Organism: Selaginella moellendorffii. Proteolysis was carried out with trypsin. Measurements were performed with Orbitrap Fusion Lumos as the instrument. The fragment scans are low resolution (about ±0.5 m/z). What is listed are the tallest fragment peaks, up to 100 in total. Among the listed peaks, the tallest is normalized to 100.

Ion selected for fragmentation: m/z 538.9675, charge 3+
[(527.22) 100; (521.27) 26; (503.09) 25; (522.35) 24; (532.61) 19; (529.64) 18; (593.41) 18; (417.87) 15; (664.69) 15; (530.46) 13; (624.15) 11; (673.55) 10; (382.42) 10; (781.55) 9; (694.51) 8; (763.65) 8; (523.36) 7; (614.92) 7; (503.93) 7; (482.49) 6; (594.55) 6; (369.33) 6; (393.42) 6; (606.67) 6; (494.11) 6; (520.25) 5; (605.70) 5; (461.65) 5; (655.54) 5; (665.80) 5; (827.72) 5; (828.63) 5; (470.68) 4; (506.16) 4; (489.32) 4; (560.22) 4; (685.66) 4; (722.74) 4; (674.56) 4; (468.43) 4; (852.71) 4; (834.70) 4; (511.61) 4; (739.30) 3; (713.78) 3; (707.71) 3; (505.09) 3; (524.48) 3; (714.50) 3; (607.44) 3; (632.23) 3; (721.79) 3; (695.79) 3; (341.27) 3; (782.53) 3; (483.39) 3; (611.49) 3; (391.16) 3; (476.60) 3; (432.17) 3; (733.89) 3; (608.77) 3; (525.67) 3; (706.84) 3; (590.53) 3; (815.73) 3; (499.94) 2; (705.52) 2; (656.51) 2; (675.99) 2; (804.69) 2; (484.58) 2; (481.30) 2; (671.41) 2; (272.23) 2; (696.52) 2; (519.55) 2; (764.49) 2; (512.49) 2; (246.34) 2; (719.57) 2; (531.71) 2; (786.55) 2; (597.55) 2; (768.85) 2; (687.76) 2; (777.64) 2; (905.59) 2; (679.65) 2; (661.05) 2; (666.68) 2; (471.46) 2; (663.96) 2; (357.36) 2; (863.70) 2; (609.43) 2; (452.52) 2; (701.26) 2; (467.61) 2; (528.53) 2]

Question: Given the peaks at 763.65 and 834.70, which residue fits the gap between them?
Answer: They sit 71.05 apart, and that matches alanine (A) (residue mass 71.04).

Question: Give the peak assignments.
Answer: y2 (246.34), b4 (369.33), b8^2 (382.42), y3 (393.42), b9^2 or y8-H2O^2 (417.87), b11-H2O^2 (503.09), y4 (522.35), y4 isotope (523.36), y5 (593.41), y5 isotope (594.55), y12^2 (624.15), b7 or y13-H2O^2 (664.69), y13^2 (673.55), y6 (694.51), b8 (763.65), y7 (781.55), y7 isotope (782.53), b9 (834.70)

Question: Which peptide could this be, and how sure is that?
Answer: LGVVPVVVASTAEM[Oxidation]AR
P(correct): 99%
Other contenders: none

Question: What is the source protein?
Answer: Cytochrome P450-dependent monooxygenase (B2XCI4), residues 87 to 102; the same sequence is also encoded elsewhere (other genes: 2).

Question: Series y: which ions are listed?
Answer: y2, y3, y4, y5, y6, y7, y12 and y13.

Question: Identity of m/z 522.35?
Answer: The signal at m/z 522.35 is annotated y4: the last 4 residues (EMAR), charge 1+.